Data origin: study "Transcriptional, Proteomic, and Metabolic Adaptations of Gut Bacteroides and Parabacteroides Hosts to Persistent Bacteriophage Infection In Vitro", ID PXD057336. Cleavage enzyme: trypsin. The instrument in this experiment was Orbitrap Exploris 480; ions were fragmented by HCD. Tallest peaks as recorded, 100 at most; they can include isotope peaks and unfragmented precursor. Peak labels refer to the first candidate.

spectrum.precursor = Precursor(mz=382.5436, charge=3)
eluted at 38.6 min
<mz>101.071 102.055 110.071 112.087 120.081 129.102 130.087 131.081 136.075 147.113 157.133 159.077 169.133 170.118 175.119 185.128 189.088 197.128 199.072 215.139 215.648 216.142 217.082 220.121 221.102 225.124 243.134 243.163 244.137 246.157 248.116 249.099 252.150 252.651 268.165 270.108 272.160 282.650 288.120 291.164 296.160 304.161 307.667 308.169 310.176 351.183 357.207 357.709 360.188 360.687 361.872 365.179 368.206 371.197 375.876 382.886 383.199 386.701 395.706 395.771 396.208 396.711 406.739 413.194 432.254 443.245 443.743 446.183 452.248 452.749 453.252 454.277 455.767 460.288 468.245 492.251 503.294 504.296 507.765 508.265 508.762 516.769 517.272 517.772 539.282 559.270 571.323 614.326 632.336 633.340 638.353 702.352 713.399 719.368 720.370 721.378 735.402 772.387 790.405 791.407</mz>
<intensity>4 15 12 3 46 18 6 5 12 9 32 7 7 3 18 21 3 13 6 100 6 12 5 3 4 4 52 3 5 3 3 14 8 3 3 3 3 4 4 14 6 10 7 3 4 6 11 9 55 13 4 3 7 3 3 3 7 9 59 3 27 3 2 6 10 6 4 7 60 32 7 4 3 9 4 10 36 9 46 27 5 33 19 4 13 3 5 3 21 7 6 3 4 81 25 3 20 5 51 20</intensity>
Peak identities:
| m/z | ion |
|---|---|
| 102.055 | imm. E |
| 112.087 | imm. R-NH3 |
| 131.081 | internal-AS-CO |
| 157.133 | internal-LA-CO |
| 159.077 | internal-AS |
| 175.119 | y1 |
| 185.128 | internal-LA |
| 189.088 | internal-SE-CO |
| 199.072 | internal-SE-H2O |
| 215.139 | a2 |
| 216.142 | a2 isotope |
| 217.082 | internal-SE |
| 225.124 | b2-H2O |
| 243.134 | b2 |
| 244.137 | b2 isotope |
| 252.150 | y4 2+ |
| 252.651 | y4 2+ isotope |
| 270.108 | internal-ASE-H2O |
| 272.160 | internal-LAS |
| 288.120 | internal-ASE |
| 304.161 | y2 |
| 307.667 | y5-H2O 2+ |
| 308.169 | y5-H2O 2+ isotope |
| 351.183 | y6-H2O 2+ |
| 360.188 | y6 2+ |
| 360.687 | y6 2+ isotope |
| 386.701 | y7-H2O 2+ |
| 395.706 | y7 2+ |
| 396.208 | y7 2+ isotope |
| 396.711 | y7 2+ 2nd isotope |
| 432.254 | y3 |
| 443.245 | y8-H2O 2+ |
| 443.743 | y8-H2O 2+ isotope |
| 452.248 | y8 2+ |
| 452.749 | y8 2+ isotope |
| 453.252 | y8 2+ 2nd isotope |
| 503.294 | y4 |
| 504.296 | y4 isotope |
| 507.765 | y9-H2O 2+ |
| 508.265 | y9-H2O 2+ isotope |
| 516.769 | y9 2+ |
| 517.272 | y9 2+ isotope |
| 517.772 | y9 2+ 2nd isotope |
| 614.326 | y5-H2O |
| 632.336 | y5 |
| 633.340 | y5 isotope |
| 719.368 | y6 |
| 720.370 | y6 isotope |
| 721.378 | y6 2nd isotope |
| 772.387 | y7-H2O |
| 790.405 | y7 |
| 791.407 | y7 isotope |
Possible sequences:
1. LELASEAKER (prob. 99%)
Chemical formula: C48H84N14O18; Calculated mass: 1144.6088 Da; Error: +0.1 ppm; Intensity explained: 74%; Protein: Histidine ammonia-lyase (hutH, A0A415AEK8); Position in protein: 27-36; Measured neutral mass: 1144.609 Da; Order taken from the database: none
Apparently also in the isolation window: FQHPVAGTYK (3+, m/z 383.20): y1 147.113, y2 310.176, b3 413.194, y4 468.245, y5 539.282, y6 638.353, y7 735.402